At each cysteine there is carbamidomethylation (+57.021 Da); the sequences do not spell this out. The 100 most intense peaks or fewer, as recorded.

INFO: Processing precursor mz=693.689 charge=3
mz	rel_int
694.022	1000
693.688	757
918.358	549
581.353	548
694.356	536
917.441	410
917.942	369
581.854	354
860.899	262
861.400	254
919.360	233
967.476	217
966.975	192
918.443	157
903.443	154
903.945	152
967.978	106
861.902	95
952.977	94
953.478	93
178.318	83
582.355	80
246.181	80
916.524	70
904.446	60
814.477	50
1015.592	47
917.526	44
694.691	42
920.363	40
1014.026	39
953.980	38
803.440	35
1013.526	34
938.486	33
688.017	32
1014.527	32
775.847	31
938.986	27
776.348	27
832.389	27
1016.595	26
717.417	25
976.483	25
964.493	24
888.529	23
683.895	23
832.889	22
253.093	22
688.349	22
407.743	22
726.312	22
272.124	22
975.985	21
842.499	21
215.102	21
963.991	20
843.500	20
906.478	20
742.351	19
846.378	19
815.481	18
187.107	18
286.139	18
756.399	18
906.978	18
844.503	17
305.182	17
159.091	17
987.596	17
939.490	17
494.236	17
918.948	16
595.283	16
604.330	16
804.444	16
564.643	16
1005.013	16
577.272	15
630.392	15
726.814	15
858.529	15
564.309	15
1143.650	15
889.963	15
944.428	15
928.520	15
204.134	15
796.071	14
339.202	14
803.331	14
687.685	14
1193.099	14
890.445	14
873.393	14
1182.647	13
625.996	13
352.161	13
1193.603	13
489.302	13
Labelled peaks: 246.18 [y2 +VK], 858.53 [y8], 581.35 [y10^2 +FR], 564.31 [y14^3], 803.33 [b6], 918.36 [b7 +D], 726.31 [b11^2], 775.85 [b12^2 +V], 832.39 [b13^2 +L], 860.90 [b14^2 +G], 917.44 [b15^2 +L], 966.98 [b16^2 +V], 687.69 [precursor-18^3], 688.02 [precursor-17^3], 693.69 [precursor^3], 159.09 [Imm-W], 564.64 [y14^3 iso1], 581.85 [y10^2 iso1], 582.36 [y10^2 iso2], 688.35 [precursor-17^3 iso1], 694.02 [precursor^3 iso1], 694.36 [precursor^3 iso2], 694.69 [precursor^3 iso3], 726.81 [b11^2 iso1], 776.35 [b12^2 iso1], 832.89 [b13^2 iso1], 861.40 [b14^2 iso1], 861.90 [b14^2 iso2], 917.94 [b15^2 iso1], 918.44 [b15^2 iso2], 918.95 [b15^2 iso3], 919.36 [b7 iso1], 920.36 [b7 iso2], 967.48 [b16^2 iso1], 967.98 [b16^2 iso2]
Rank 1: WSDREEDFRTEVLGLVK, probability 0.99
PTMs: none; Chemical formula: C92H143N25O30; Explained intensity: 77%; Bonds covered: 10 of 16; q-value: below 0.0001; Precursor neutral mass: 2078.045 Da; Order not shown by the fragments: W1-D3, R4-E6, F8-R9, T10-E11

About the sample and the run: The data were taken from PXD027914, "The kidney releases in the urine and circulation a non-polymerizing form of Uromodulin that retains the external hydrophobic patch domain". The sample: organism: Homo sapiens; method: Orbitrap Fusion Lumos, trypsin digest, EThcD. Proteolytic enzyme: trypsin. Fragmentation was carried out by HCD.